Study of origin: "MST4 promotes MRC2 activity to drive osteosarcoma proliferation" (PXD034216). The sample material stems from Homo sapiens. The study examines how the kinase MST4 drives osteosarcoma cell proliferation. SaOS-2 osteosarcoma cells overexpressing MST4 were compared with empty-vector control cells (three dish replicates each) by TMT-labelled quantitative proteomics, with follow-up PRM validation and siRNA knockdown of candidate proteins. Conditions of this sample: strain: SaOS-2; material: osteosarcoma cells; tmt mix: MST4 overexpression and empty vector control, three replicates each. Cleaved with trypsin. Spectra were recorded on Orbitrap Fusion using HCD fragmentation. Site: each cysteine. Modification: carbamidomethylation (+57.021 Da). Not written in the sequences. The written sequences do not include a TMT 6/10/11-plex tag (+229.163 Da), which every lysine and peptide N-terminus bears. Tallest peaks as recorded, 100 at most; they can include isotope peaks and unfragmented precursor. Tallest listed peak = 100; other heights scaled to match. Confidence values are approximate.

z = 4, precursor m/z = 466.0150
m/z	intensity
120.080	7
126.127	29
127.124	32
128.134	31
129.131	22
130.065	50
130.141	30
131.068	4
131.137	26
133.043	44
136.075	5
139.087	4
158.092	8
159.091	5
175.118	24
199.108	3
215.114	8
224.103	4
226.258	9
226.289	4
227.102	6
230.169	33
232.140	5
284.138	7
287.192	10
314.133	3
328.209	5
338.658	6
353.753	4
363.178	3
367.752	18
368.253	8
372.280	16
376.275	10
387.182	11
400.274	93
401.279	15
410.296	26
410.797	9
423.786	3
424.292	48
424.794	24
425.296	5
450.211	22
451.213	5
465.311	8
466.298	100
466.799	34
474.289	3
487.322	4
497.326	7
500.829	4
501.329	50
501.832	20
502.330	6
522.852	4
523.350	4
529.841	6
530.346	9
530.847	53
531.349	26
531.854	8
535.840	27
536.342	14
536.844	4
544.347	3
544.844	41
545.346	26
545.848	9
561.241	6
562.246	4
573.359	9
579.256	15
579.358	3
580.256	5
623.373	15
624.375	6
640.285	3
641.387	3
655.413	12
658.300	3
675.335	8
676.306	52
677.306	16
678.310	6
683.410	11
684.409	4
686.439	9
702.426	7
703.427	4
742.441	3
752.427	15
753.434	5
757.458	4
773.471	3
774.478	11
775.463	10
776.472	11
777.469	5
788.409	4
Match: FKIPGSPPESMGR (99%)
Modifications: only the fixed ones | Error: -1.3 ppm | Matched intensity: 48% | Cleavages seen: 10 of 12 | Protein's organism: Homo sapiens | Precursor neutral mass: 1860.031 Da
Peaks accounted for:
mz,ion
120.080,imm. F
126.127,tag reporter
127.124,tag reporter
128.134,tag reporter
129.131,tag reporter
130.141,tag reporter
131.137,tag reporter
158.092,y1-NH3
175.118,y1
215.114,y2-NH3
230.169,whole tag
232.140,y2
314.133,internal PES
338.658,y6++
363.178,y3
367.752,b2++
368.253,b2++ M+1
387.182,y7++
424.292,b3++
424.794,b3++ M+1
425.296,b3++ M+2
450.211,y4
451.213,y4 M+1
501.329,b5++
501.832,b5++ M+1
502.330,b5++ M+2
535.840,b6-H2O++
536.342,b6-H2O++ M+1
536.844,b6-H2O++ M+2
544.844,b6++
545.346,b6++ M+1
545.848,b6++ M+2
561.241,y5-H2O
562.246,y5-H2O M+1
579.256,y5
580.256,y5 M+1
658.300,y6-H2O
676.306,y6
677.306,y6 M+1
678.310,y6 M+2